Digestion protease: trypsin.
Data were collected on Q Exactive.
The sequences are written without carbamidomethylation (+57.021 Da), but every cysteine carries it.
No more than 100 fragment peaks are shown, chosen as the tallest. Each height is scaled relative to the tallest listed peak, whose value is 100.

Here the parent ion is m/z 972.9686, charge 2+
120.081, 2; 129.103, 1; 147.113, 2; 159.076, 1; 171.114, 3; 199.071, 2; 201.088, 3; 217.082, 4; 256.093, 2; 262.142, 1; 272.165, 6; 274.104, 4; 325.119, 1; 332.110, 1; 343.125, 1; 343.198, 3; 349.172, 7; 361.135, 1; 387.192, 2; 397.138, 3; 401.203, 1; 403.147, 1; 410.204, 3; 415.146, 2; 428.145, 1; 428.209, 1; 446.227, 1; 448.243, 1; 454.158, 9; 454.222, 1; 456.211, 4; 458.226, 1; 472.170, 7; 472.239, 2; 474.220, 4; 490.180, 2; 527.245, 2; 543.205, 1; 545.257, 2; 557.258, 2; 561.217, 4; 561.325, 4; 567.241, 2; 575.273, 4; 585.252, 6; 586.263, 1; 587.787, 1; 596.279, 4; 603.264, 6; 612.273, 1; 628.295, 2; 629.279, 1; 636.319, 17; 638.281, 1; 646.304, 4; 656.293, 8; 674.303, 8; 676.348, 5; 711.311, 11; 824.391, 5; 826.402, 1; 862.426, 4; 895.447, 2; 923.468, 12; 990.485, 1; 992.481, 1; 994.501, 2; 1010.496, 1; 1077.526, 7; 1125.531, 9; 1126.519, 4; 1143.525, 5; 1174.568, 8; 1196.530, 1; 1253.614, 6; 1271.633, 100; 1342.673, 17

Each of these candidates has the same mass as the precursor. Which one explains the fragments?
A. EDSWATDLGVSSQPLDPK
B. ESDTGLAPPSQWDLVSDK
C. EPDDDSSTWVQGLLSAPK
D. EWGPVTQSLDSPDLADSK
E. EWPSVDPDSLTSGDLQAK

Candidate B, ESDTGLAPPSQWDLVSDK. Matching the b and y ions to the spectrum gives 2 for A, 19 for B, 1 for C, 3 for D and 2 for E.

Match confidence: 99%
Assignments: 129.103 is y1-H2O, 147.113 is y1, 159.076 is int. TG, 171.114 is int. GL, 199.071 is b2-H2O, 217.082 is b2, 256.093 is int. DTG-H2O, 262.142 is y2, 274.104 is int. DTG, 332.110 is b3, 343.198 is int. TGLA, 349.172 is y3, 361.135 is int. SDTG, 410.204 is int. PPSQ, 415.146 is b4-H2O, 448.243 is y4, 472.170 is b5-H2O, 490.180 is b5, 561.325 is y5, 575.273 is a6, 585.252 is b6-H2O, 587.787 is y10^2, 603.264 is b6, 636.319 is y11^2, 646.304 is a7, 656.293 is b7-H2O, 674.303 is b7, 676.348 is y6, 711.311 is int. PPSQWD, 862.426 is y7, 990.485 is y8, 1077.526 is y9, 1174.568 is y10, 1253.614 is y11-H2O, 1271.633 is y11, 1342.673 is y12